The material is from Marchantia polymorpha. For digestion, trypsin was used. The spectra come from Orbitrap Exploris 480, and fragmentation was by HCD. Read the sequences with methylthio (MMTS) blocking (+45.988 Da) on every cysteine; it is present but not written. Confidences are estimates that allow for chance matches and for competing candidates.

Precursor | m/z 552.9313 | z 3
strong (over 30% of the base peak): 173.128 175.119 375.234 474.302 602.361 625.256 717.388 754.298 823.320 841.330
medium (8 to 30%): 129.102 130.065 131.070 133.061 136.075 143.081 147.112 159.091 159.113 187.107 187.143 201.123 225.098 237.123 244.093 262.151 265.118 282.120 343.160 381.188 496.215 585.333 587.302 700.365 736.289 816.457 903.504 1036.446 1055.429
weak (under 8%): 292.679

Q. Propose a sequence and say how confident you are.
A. SHGVDEESVDQVLSR [99%]

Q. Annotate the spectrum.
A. 717.388 y6; 375.234 y3; 823.320 b8-H2O; 173.128 internal-LS-CO; 602.361 y5; 474.302 y4; 175.119 y1; 841.330 b8; 754.298 b7; 625.256 b6; 225.098 b2; 262.151 y2; 244.093 internal-DQ; 496.215 b5; 816.457 y7; 159.113 internal-SV-CO; 201.123 internal-LS; 585.333 y5-NH3; 381.188 b4; 343.160 internal-VDQ; 1055.429 b10; 282.120 b3; 187.107 internal-SV; 700.365 y6-NH3; 736.289 b7-H2O; 292.679 y5-H2O++

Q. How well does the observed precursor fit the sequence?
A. Using the theoretical m/z of 552.9323, one obtains an error of -1.8 ppm.

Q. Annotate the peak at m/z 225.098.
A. The peak at m/z 225.098 is assigned to b2, which represents the first 2 residues (SH), charge 1+.